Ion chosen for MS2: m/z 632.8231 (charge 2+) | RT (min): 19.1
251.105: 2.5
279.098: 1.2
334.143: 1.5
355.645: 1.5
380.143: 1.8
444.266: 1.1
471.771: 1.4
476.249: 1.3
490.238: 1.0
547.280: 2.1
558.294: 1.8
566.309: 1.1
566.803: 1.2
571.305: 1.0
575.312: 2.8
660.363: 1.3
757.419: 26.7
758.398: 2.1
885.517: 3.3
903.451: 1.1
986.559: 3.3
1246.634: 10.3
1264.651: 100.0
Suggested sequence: DYTKPLANQSK
Estimated confidence: very likely
Lower-ranked matches: n/a
PTMs: none
Calculated mass: 1263.6459 Da
Explained intensity: 87%
From protein: TonB-dependent receptor (CCNA_00858, A0A0H3C6P3)
Observed mass: 1263.632 Da
Ions assigned:
- a2, 251.11
- b2, 279.10
- b3, 380.14
- y4, 476.25
- y5, 547.28
- y10-H2O(2+), 566.31
- y10-NH3(2+), 566.80
- y10(2+), 575.31
- y6, 660.36
- y7, 757.42
- y8, 885.52
- b8, 903.45
- y9, 986.56
- parent, 1264.65

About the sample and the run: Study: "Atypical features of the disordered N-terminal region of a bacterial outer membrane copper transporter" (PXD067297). Source species: Caulobacter vibrioides NA1000. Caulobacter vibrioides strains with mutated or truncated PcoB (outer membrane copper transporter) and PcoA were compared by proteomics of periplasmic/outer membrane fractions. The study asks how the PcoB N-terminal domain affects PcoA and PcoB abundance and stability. Experimental condition: strain: NA1000; medium: PYE. Protein cleavage by trypsin. The spectra were recorded on timsTOF Pro.